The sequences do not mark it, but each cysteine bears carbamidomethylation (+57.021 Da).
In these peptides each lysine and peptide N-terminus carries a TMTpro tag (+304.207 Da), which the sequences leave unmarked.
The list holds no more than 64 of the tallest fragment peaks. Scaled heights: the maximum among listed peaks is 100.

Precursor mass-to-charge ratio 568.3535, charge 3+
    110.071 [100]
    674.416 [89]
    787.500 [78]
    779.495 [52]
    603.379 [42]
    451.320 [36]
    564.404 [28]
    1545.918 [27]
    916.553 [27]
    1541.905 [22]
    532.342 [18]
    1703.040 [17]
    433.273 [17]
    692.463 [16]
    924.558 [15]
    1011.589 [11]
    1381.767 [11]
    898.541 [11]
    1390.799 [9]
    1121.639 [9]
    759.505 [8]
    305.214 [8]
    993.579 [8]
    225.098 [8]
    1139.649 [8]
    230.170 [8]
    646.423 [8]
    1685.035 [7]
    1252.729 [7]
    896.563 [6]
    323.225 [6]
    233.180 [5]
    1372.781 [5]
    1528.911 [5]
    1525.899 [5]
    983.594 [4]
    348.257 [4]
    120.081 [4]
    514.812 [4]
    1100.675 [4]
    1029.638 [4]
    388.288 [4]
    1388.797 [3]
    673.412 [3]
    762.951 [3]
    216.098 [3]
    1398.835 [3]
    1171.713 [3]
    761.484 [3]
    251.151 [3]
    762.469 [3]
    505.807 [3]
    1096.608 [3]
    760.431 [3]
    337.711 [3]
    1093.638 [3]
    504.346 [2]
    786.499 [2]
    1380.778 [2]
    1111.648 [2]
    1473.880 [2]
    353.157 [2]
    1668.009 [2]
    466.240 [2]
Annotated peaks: y1 +K at 451.32; y2 +L at 564.40; y3 +Q at 692.46; y4 +S at 779.50; y5 +H at 916.55; y6 +L at 1029.64; y7 +A at 1100.68; y8 +A at 1171.71; b1 +Q at 433.27; b2 +V at 532.34; b3 +A at 603.38; b4 +A at 674.42; b5 +L at 787.50; b6 +H at 924.56; b7 +S at 1011.59; b8 +Q at 1139.65; b9 +L at 1252.73; y4-H2O at 761.48; y4-NH3 at 762.47; y5-H2O at 898.54; b7-H2O at 993.58; b8-H2O at 1121.64; a2 at 504.35; a4 at 646.42; a5 at 759.51; a6 at 896.56; a7 at 983.59; a8 at 1111.65; precursor at 1703.04; internal-SQ at 216.10; internal-HS at 225.10; internal-LH at 251.15; internal-HSQ at 353.16; internal-LHSQ at 466.24; imm H at 110.07; intact tag at 305.21
Peptide matches:
* QVAALHSQLK	0.99
Mods: only the fixed ones; Chemical formula: C64[13C]14H133N17[15N]4O20; Share of listed intensity explained: 81%; Bond coverage: 9 of 9; Protein match: WW and C2 domain containing 1 (Wwc1, A0ABK0L144); Protein's organism: Rattus norvegicus

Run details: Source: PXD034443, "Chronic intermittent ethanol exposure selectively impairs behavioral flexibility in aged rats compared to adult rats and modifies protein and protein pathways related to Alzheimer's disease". This one is from Rattus norvegicus. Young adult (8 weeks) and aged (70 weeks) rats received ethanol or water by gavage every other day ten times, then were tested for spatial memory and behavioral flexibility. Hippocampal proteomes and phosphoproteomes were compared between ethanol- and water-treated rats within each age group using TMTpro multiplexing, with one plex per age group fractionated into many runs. Enzyme: trypsin. What were the spectra measured on? Q Exactive HF.